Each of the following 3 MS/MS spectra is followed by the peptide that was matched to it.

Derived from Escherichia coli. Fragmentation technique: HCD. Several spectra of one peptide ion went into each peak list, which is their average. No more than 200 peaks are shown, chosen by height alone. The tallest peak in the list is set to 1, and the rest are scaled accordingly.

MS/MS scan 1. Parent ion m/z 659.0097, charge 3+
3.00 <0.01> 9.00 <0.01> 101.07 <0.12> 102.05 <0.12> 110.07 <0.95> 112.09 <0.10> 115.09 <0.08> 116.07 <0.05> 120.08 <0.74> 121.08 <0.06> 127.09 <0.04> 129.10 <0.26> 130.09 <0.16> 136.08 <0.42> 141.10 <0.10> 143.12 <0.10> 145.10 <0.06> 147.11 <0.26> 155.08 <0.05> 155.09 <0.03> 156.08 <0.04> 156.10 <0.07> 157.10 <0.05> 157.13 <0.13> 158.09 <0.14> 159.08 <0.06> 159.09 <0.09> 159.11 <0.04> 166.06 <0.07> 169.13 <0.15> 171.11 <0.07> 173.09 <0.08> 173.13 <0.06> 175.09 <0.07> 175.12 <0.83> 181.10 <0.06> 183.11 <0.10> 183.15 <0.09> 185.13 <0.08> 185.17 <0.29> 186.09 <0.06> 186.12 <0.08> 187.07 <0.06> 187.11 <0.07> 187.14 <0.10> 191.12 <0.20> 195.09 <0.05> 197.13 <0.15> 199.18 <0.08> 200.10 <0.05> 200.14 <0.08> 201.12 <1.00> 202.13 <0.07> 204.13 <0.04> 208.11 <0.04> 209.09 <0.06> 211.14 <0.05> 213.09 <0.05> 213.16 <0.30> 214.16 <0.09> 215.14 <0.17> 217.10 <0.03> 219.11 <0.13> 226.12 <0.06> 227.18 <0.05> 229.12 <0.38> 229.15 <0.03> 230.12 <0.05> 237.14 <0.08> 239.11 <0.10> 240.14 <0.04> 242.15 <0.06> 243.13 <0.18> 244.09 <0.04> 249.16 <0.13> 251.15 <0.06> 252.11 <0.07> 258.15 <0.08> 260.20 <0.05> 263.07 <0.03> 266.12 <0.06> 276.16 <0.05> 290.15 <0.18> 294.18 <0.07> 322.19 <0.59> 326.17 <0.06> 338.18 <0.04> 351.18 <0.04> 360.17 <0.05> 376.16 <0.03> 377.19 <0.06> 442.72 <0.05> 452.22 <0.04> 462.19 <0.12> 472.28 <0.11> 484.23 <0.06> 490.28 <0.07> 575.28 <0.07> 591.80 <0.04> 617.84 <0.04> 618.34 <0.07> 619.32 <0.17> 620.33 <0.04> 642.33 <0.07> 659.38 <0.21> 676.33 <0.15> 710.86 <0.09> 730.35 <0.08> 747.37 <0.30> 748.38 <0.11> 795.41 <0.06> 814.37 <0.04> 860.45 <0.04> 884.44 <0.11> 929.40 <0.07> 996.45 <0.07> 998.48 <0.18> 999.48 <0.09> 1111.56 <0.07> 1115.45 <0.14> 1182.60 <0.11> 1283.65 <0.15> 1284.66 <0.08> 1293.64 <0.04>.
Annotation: y1 +R (175.12) | y2 +W[+15.9949] (377.19) | y3 +I (490.28) | y4 +E (619.32) | y5 +Q (747.37) | y6 +H (884.44) | y6²⁺ (442.72) | y7 +N (998.48) | y8 +I (1111.56) | y9 +A (1182.60) | y9²⁺ (591.80) | y10 +T (1283.65) | y10²⁺ (642.33) | y11²⁺ +H (710.86) | b2 +DI (229.12) | y1-NH3 (158.09) | y2-NH3 (360.17) | y5-NH3 (730.35) | a2 (201.12) | int VHT (338.18) | int NVH (351.18) | int NVHT (452.22) | imm(Q) (101.07) | imm(E) (102.05) | imm(H) (110.07) | imm(R-NH3) (112.09) | imm(W) (159.09) | a2 iso1 (202.13) | y4 iso1 (620.33) | y5 iso1 (748.38) | y7 iso1 (999.48) | y10 iso1 (1284.66)
Assignment: DILNVHTAINHQEIW[+15.9949]R
Confidence in the match: confident, 99%

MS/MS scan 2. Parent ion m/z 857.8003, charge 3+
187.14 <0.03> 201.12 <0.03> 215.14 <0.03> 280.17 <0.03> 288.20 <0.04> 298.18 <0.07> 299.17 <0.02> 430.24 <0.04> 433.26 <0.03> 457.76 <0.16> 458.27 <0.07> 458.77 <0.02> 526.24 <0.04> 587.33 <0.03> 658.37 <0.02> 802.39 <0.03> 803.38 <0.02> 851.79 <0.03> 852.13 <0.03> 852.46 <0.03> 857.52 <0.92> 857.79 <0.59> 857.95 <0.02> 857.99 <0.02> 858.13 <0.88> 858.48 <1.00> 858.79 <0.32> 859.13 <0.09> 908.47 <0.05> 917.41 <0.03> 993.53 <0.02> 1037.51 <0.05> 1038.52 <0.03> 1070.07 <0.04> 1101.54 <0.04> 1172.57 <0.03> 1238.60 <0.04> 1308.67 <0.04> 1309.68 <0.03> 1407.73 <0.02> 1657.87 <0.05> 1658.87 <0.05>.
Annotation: y5 (587.33) | y6 +A (658.37) | y8 +SY (908.47) | y9 +E (1037.51) | y12 +ATV (1308.67) | y13 +V (1407.73) | y15 +HL (1657.87) | y19²⁺ (1070.07) | b3 +YLR (433.26) | b7²⁺ (457.76) | prec-H2O³⁺ (851.79) | prec³⁺ (857.79) | int TV (201.12) | b7²⁺ iso1 (458.27) | b7²⁺ iso2 (458.77) | prec-H2O³⁺ iso1 (852.13) | prec-H2O³⁺ iso2 (852.46) | prec³⁺ iso1 (858.13) | y9 iso1 (1038.52) | y12 iso1 (1309.68) | y15 iso1 (1658.87)
Assignment: YLRPLRDHLVATVESYAPLMAR
Confidence in the match: fairly confident, 90%

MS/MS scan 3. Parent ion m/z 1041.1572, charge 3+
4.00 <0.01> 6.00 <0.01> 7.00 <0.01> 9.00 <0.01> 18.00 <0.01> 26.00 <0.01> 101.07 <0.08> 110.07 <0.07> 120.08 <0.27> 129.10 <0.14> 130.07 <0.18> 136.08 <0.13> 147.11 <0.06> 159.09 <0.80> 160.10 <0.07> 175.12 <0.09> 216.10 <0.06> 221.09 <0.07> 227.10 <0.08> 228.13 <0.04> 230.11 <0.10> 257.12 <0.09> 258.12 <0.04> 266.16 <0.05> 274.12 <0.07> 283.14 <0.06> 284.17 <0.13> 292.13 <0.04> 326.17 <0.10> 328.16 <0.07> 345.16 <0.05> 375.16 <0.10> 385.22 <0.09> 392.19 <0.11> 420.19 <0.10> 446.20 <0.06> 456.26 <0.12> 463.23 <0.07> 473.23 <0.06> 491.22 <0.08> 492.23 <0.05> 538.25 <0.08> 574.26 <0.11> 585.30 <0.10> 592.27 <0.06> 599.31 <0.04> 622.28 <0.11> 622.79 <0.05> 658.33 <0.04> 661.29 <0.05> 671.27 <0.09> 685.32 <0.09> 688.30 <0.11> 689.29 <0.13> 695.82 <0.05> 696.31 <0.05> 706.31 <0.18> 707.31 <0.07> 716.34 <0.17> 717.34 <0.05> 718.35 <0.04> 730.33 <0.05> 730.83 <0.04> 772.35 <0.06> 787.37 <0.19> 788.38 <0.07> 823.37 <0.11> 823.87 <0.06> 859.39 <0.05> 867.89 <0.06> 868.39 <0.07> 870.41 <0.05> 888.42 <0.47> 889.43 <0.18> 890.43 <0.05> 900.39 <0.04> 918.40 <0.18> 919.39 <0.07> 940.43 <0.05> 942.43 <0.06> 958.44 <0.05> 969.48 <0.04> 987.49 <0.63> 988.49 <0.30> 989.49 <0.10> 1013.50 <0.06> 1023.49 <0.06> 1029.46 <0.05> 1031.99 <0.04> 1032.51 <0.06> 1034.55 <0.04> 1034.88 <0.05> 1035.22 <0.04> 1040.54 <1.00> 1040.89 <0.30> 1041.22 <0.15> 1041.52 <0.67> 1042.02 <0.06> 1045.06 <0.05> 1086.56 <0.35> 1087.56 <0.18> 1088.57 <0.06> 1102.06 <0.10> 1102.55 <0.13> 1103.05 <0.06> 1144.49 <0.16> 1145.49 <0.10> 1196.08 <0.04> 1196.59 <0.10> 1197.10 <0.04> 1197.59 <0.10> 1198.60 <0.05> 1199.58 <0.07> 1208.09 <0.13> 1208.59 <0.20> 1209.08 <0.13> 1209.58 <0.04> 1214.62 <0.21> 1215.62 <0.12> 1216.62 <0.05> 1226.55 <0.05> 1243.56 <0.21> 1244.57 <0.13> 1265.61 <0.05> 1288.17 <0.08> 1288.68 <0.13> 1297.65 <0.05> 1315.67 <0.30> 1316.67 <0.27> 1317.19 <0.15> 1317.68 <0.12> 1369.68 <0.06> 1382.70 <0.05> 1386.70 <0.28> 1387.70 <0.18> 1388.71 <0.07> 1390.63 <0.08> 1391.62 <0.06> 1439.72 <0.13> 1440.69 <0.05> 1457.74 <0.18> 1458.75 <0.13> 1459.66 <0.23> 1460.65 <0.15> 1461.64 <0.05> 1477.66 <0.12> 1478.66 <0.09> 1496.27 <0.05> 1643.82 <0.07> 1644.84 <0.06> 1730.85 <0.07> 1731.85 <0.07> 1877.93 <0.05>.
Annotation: y1 +K (147.11) | y2 +H (284.17) | y3 +T (385.22) | y4 +A (456.26) | y5 +E (585.30) | y6 +M (716.34) | y7 +A (787.37) | y8 +T (888.42) | y9 +V (987.49) | y10 +V (1086.56) | y11 +Q (1214.62) | y12 +T (1315.67) | y12²⁺ (658.33) | y13 +A (1386.70) | y14 +A (1457.74) | y15 +W (1643.82) | y16 +S (1730.85) | y17 +F (1877.93) | y22²⁺ (1208.09) | b2 +YG (221.09) | b3 +A (292.13) | b5 +GA (420.19) | b6 +A (491.22) | b7 +T (592.27) | b14 (1391.62) | y1-H2O (129.10) | y2-H2O (266.16) | y8-H2O (870.41) | y9-H2O (969.48) | y11-NH3 (1197.59) | y12-H2O (1297.65) | y13-NH3 (1369.68) | y14-H2O (1439.72) | y22-NH3²⁺ (1199.58) | b3-H2O (274.12) | b7-H2O (574.26) | b8-H2O (689.29) | a5 (392.19) | a6 (463.23) | int PE (227.10) | int QV (228.13) | int TQ (230.11) | int GAGA (257.12) | int WA (258.12) | int PEV (326.17) | int SWA (345.16) | int FSWA (492.23) | int PDPEV (538.25) | int PDPEVF (685.32) | imm(Q) (101.07) | imm(H) (110.07) | imm(F) (120.08) | imm(Y) (136.08) | imm(W) (159.09) | imm(W) iso1 (160.10) | y6 iso1 (717.34) | y6 iso2 (718.35) | y7 iso1 (788.38) | y8 iso1 (889.43) | y8 iso2 (890.43) | y9 iso1 (988.49) | y9 iso2 (989.49) | y10 iso1 (1087.56) | y10 iso2 (1088.57) | y11-NH3 iso1 (1198.60) | y22²⁺ iso1 (1208.59) | y22²⁺ iso2 (1209.08) | y22²⁺ iso3 (1209.58) | y11 iso1 (1215.62) | y11 iso2 (1216.62) | y12 iso1 (1316.67) | y12 iso2 (1317.68) | y13 iso1 (1387.70) | y13 iso2 (1388.71) | y14 iso1 (1458.75) | y15 iso1 (1644.84) | y16 iso1 (1731.85)
Assignment: YGAGAATN[+0.9840]PDPEVFSWAATQVVTAMEATHK
Confidence in the match: confident, 99%